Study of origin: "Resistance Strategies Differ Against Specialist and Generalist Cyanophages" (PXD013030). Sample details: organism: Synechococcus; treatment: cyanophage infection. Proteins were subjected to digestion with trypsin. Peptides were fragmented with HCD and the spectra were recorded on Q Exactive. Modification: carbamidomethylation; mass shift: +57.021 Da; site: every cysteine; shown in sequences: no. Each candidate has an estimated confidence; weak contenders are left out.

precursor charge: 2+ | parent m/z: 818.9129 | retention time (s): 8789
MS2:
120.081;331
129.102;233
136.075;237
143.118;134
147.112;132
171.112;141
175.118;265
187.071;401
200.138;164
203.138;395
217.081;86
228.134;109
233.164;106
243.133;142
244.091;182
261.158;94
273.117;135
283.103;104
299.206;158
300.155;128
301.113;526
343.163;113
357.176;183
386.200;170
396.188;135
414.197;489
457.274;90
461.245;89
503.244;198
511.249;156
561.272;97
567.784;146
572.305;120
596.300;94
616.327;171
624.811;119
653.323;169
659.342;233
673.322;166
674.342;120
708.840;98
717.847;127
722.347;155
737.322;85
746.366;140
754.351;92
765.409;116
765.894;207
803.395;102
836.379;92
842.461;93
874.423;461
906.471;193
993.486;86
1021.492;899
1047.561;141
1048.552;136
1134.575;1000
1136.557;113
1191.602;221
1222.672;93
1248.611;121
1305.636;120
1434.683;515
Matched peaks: 120.081 immonium F, 143.118 int. AV-CO, 171.112 int. AV, 187.071 int. AD, 200.138 b2, 203.138 y2, 228.134 int. IGG, 233.164 int. FI-CO, 243.133 int. EL, 244.091 int. GGE, 261.158 int. FI, 299.206 b3, 300.155 int. GEL, 301.113 int. GGGE, 357.176 int. GGEL, 457.274 b5, 503.244 y6, 511.249 b11^2, 567.784 b12^2, 572.305 b6, 596.300 b13^2, 616.327 y7, 624.811 b14^2, 653.323 b15^2, 659.342 b7, 708.840 b16-H2O^2, 717.847 b16^2, 746.366 b8, 803.395 b9, 874.423 b10, 1021.492 b11, 1134.575 b12, 1191.602 b13, 1248.611 b14, 1305.636 b15, 1434.683 b16
Best hit: KAVSADSSGAFIGGGELA (very high)
Mods: none | Formula: C70H113N19O26 | Monoisotopic mass: 1635.8104 Da | Intensity explained: 67% | Bonds covered: 14 of 17 | Order not fixed by the main ion series: K1-A2, S4-A5, L17-A18